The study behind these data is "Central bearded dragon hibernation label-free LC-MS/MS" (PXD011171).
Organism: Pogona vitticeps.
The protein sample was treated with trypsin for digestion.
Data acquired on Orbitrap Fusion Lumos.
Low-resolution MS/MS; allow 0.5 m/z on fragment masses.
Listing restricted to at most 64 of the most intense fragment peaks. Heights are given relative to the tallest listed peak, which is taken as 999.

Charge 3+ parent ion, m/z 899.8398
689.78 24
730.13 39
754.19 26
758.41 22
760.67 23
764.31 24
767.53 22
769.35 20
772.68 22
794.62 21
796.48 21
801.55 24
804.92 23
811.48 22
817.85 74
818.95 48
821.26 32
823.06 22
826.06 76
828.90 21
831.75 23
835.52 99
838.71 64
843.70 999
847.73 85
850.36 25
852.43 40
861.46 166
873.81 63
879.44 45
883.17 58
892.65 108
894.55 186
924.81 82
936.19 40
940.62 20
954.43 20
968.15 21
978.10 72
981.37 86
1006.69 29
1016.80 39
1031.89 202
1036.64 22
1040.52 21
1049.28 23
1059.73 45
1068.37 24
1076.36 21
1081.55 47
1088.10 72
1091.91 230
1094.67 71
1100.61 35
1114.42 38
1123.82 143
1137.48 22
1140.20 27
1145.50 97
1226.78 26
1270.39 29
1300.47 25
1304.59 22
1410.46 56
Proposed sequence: SASYNLTLTLQKSKRPAPVPTATPR
ID confidence: very strong
Mods: none
Monoisotopic mass: 2696.4973 Da
Error: +0.1 ppm
Explained intensity: 13%
Bonds covered: 6 of 24
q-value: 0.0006
Protein: LIM domain-binding protein 3 isoform X1 (LDB3, A0A6J0ULN4)
Residues: 71-95
Species: Pogona vitticeps
Precursor neutral mass: 2696.498 Da
Residues whose order the peaks leave open: S1-A2, Y4-L6, T9-R15, P16-R25
Annotated peaks: b8 = 850.36 | y17 2+ = 924.81 | y18 2+ = 981.37 | y10 = 1006.69 | y19 2+ = 1031.89 | y21 2+ or y11-NH3 = 1145.50 | y22 2+ = 1226.78 | y23 2+ = 1270.39